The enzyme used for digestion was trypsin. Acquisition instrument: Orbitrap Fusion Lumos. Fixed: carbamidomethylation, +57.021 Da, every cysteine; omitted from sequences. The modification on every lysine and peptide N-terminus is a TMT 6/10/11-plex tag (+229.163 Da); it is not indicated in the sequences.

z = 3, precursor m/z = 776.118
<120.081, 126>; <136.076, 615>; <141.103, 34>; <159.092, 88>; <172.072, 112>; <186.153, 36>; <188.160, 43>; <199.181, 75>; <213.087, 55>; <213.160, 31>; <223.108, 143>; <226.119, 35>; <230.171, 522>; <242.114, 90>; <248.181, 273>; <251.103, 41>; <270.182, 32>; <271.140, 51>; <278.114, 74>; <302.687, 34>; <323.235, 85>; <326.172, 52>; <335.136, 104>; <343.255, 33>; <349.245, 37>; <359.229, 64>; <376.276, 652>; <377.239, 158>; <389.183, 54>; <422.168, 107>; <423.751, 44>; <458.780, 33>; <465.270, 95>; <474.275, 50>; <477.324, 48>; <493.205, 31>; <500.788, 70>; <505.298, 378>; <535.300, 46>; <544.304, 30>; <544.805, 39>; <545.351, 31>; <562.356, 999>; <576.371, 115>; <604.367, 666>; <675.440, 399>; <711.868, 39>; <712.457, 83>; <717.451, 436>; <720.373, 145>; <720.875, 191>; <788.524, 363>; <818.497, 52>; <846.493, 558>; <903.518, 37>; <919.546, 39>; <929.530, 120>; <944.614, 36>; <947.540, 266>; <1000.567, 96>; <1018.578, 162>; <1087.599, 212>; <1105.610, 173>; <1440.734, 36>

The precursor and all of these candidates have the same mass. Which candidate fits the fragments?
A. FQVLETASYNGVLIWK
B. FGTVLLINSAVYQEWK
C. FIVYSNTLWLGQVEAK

FQVLETASYNGVLIWK, option A.

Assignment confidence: 0.99
Peak identities:
120.081,Imm-F
136.076,Imm-Y
159.092,Imm-W
172.072,internal-NG
213.160,internal-VL
223.108,internal-SY-CO
230.171,intact tag
251.103,internal-SY
270.182,internal-GVL
271.140,internal-NGV
278.114,internal-YN
335.136,internal-YNG
349.245,a1
376.276,y1
377.239,b1
422.168,internal-SYNG
505.298,b2
562.356,y2
576.371,a3
604.367,b3
675.440,y3
717.451,b4
788.524,y4
818.497,a5
846.493,b5
919.546,a6
929.530,b6-H2O
944.614,y6
947.540,b6
1000.567,b7-H2O
1018.578,b7
1087.599,b8-H2O
1105.610,b8